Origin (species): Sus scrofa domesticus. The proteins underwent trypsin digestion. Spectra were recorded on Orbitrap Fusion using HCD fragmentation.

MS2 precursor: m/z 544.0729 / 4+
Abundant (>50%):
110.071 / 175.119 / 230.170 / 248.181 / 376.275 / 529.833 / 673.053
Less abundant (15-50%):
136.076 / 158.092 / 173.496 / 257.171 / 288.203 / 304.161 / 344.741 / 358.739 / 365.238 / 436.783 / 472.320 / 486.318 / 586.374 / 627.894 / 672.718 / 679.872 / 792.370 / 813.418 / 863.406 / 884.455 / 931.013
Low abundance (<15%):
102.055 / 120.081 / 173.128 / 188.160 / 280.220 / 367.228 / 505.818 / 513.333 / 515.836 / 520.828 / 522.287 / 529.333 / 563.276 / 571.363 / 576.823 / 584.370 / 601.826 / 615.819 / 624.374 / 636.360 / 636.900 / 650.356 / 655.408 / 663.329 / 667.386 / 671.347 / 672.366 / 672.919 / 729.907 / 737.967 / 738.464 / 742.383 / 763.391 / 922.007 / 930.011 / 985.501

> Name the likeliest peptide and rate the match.
- (+229.16)-K(+229.16)EVGVSITAAAVREER [0.99]

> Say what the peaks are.
102.055 [immonium E]; 158.092 [y1-NH3]; 175.119 [y1]; 230.170 [whole tag]; 304.161 [y2]; 358.739 [b2^2+]; 436.783 [b4^2+]; 486.318 [b5^2+]; 520.828 [b6-H2O^2+]; 529.833 [b6^2+]; 586.374 [b7^2+]; 601.826 [y11^2+]; 627.894 [b8-H2O^2+]; 636.900 [b8^2+]; 671.347 [y5-NH3]; 679.872 [y13^2+]; 742.383 [y6-NH3]; 813.418 [y7-NH3]; 884.455 [y8-NH3]; 985.501 [y9-NH3]
Probable second peptide in the scan: (+229.16)-GNFDEALAAHK(+229.16)/3 at m/z 544.30, with 376.275 [y1]; 513.333 [y2]; 584.370 [y3]; 655.408 [y4]; 663.329 [b4]; 792.370 [b5]; 863.406 [b6]